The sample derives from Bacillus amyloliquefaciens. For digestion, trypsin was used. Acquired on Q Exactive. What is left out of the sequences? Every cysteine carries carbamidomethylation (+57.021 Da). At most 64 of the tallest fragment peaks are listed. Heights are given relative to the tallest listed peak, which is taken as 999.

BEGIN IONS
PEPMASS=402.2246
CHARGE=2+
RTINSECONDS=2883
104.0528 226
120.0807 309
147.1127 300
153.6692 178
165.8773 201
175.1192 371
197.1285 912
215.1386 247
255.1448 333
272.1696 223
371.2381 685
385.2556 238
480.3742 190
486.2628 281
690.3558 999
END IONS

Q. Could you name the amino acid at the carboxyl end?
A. R (arginine).

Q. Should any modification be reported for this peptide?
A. No, there is none to report.

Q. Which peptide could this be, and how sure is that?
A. LGFDVPR - 99%

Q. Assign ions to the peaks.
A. immonium F (120.0807); y1+ (175.1192); int VP (197.1285); y2-NH3+ (255.1448); y2+ (272.1696); y3+ (371.2381); y4+ (486.2628); y6+ (690.3558)

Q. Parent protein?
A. RlpA-like double-psi beta-barrel domain-containing protein (PV946_18815, A0AAP3YI25), residues 59 to 65; the same sequence is also encoded elsewhere (other genes: 1).